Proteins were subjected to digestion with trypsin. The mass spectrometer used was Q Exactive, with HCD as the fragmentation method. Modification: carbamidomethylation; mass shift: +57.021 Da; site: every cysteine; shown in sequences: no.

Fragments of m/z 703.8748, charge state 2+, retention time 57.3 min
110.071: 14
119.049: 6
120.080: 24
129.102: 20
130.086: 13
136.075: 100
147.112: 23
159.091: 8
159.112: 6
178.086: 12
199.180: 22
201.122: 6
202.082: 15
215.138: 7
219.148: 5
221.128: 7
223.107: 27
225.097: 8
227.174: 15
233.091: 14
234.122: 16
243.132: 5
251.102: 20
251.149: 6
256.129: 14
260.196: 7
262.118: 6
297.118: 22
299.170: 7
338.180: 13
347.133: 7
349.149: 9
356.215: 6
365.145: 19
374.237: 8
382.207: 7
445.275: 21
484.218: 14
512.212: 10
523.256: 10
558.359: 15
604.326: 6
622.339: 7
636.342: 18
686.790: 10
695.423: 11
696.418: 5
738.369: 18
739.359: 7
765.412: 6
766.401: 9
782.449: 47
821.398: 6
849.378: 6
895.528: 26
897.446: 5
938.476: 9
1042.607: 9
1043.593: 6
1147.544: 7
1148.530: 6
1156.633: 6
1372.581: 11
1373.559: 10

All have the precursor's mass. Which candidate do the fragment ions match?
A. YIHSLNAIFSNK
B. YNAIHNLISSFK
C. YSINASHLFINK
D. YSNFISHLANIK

YSNFISHLANIK, listed as D. b and y ions with a match: 2 for A, 3 for B, 5 for C and 16 for D.

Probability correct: 99%
What each peak is: 136.08 -> immonium Y, 782.45 -> y7, 223.11 -> a2, 895.53 -> y8, 120.08 -> immonium F, 147.11 -> y1, 445.28 -> y4, 251.10 -> b2, 129.10 -> y1-H2O, 365.15 -> b3, 234.12 -> int NF-CO, 558.36 -> y5, 202.08 -> int SN, 484.22 -> a4, 233.09 -> b2-H2O, 110.07 -> immonium H, 130.09 -> y1-NH3, 338.18 -> int ISH, 695.42 -> y6, 512.21 -> b4, 1042.61 -> y9, 349.15 -> int SNF, 225.10 -> int SH, 374.24 -> y3, 347.13 -> b3-H2O, 260.20 -> y2, 1147.54 -> b10, 622.34 -> y11^2+, 299.17 -> int LAN, 201.12 -> int IS, 765.41 -> y7-NH3, 251.15 -> int HL, 1156.63 -> y10, 262.12 -> int NF, 849.38 -> b7